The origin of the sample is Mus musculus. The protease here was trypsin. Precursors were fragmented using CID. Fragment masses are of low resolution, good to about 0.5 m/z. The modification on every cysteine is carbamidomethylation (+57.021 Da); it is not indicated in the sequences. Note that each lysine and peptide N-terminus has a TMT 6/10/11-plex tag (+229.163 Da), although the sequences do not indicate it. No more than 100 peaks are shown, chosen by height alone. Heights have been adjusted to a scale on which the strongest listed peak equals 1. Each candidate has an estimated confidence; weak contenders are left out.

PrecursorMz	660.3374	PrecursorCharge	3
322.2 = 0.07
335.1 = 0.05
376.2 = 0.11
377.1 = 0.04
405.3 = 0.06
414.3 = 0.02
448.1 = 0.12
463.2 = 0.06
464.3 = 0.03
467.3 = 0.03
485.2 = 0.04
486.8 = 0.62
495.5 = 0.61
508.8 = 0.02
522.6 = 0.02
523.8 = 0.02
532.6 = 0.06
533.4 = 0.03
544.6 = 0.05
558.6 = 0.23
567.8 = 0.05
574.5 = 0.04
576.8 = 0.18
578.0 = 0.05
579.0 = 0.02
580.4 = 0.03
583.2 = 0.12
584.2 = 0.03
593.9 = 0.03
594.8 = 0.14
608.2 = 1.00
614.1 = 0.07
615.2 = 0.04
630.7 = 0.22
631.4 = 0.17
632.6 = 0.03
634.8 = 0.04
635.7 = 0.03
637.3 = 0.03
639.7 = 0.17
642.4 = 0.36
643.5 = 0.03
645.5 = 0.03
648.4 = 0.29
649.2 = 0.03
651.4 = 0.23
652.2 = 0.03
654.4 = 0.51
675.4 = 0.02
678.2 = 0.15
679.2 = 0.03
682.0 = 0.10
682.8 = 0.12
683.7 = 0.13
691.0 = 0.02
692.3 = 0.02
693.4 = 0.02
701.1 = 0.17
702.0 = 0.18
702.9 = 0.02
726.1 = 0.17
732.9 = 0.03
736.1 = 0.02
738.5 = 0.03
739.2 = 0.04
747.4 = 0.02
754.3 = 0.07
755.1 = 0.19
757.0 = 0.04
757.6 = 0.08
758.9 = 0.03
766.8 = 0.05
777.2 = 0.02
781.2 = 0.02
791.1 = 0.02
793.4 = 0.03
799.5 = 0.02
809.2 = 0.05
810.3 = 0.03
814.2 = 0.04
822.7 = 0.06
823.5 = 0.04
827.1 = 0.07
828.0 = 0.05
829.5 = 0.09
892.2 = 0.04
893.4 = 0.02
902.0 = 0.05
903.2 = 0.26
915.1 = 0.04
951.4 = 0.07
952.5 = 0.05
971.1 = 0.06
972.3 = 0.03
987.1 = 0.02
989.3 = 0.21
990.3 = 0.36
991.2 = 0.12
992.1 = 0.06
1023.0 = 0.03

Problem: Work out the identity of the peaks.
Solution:
448.1: y3 +ICR
678.2: y5 +TE
989.3: y8 +PTL
495.5: y8^2
576.8: y9^2 +Y
726.1: b4
990.3: b6 +TY
594.8: b8^2 +PT
651.4: b9^2 +L
702.0: b10^2 +T
903.2: b13^2 +EIC
642.4: b9-H2O^2
654.4: parent-H2O^3
679.2: y5 M+1
991.2: b6 M+1

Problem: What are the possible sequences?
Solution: MAFFTYPTLTEICR - very high, 99%

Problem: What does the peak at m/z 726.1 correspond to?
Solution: The peak at m/z 726.1 is b4: the first 4 residues (MAFF), charge 1+.

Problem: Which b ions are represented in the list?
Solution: b4, b6, b8, b9, b10 and b13.

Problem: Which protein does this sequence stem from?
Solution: Importin-11 (Ipo11, Q8K2V6), residues 354 to 367.